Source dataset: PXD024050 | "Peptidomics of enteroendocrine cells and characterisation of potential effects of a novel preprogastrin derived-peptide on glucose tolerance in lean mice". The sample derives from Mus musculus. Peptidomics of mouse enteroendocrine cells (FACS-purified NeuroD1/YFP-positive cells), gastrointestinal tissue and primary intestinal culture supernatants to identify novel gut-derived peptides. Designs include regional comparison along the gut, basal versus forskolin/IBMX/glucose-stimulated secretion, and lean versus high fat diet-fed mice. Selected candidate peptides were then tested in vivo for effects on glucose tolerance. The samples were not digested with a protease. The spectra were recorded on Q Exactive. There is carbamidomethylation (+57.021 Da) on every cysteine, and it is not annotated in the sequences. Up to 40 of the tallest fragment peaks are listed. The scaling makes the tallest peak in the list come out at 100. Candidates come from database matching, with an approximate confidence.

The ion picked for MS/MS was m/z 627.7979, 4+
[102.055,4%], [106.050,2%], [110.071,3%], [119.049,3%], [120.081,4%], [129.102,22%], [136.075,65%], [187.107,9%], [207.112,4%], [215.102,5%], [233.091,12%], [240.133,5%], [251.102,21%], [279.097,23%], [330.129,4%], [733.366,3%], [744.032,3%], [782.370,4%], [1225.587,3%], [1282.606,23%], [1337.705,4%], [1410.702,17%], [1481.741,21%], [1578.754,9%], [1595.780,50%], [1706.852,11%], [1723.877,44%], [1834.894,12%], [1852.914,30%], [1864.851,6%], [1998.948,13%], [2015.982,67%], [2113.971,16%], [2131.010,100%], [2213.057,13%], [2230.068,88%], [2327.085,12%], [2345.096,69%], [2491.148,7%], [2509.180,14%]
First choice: YDVDYEKNAKGSNYWRNRVM (near certain, 99%)
Modified residues: none
Molecular formula: C110H162N32O34S
Cleavages seen: 11 of 19
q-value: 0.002
Source protein: Protein disulfide-isomerase A3 (Pdia3, P27773)
Position in protein: 265-284
Taxon: Mus musculus
Observed mass: 2507.162 Da
Fragment annotation:
  102.055 imm. E
  136.075 imm. Y
  187.107 int(DV-CO)
  215.102 int(DV)
  251.102 a2+
  279.097 b2+
  330.129 int(DVD)
  744.032 y18+++
  782.370 y19+++
  1225.587 y9+
  1282.606 y10+
  1410.702 y11+
  1481.741 y12+
  1578.754 y13-NH3+
  1595.780 y13+
  1706.852 y14-NH3+
  1723.877 y14+
  1834.894 y15-H2O+
  1852.914 y15+
  1998.948 y16-NH3+
  2015.982 y16+
  2113.971 y17-NH3+
  2131.010 y17+
  2213.057 y18-NH3+
  2230.068 y18+
  2327.085 y19-H2O+
  2345.096 y19+